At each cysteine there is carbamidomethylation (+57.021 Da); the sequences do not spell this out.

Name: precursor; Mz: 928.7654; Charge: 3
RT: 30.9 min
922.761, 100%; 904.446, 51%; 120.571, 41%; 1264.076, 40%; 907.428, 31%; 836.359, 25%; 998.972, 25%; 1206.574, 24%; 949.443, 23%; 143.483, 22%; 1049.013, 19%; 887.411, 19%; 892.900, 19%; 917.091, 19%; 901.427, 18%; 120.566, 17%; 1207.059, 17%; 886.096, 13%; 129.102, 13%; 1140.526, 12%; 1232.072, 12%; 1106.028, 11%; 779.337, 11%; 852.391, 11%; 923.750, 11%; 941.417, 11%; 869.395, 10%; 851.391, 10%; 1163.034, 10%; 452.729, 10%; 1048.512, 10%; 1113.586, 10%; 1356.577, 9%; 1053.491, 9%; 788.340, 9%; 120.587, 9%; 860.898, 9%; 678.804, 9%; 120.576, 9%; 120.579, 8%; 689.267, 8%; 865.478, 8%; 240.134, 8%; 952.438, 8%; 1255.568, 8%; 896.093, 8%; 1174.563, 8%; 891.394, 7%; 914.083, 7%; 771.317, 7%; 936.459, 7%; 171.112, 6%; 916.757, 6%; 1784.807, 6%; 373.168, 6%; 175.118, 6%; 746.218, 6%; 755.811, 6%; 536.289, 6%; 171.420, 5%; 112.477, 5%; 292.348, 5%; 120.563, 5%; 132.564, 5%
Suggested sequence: (ac)-SKDSNDVVILNSNSESTTGEENKM(ox)K
Estimated confidence: 75%
Runners-up: SK(ac)DSNDVVILNSNSESTTGEENKM(ox)K [15%]; anything else [10%]
Protein match: Condensin complex subunit capg-1 (capg-1, G5EFJ4)
Protein positions: 380-404
Peaks accounted for for the leading candidate:
precursor-H2O+++ 922.761
b2-H2O++ 120.571
y23++ 1264.076
precursor-CH4SO+++ 907.428
y15++ 836.359
y18++ 998.972
y22++ 1206.574
y17++ 949.443
y19++ isotope 1049.013
b8 887.411
y16++ 892.900
y1-H2O 129.102
y10 1140.526
y23-CH4SO++ 1232.072
y20++ 1106.028
y14++ 779.337
y7 isotope 852.391
b8-H2O 869.395
y7 851.391
y21++ 1163.034
y19++ 1048.512
b10 1113.586
y12 1356.577
y9 1053.491
b7 788.340
y16-CH4SO++ 860.898
y12++ 678.804
b6 689.267
b2-H2O 240.134
y8 952.438
y23-NH3++ 1255.568
y22-CH4SO++ 1174.563
b7-NH3 771.317
y16 1784.807
b3 373.168
y4 536.289

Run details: The sample was sourced from Caenorhabditis elegans. Conditions of this sample: treatment: BS3 cross-linking; dose: 0.5 mM BS3; extract: in-gel trypsin digest of cross-linked bands. Proteolysis was carried out with trypsin. The experiment used Orbitrap Ascend as its mass spectrometer.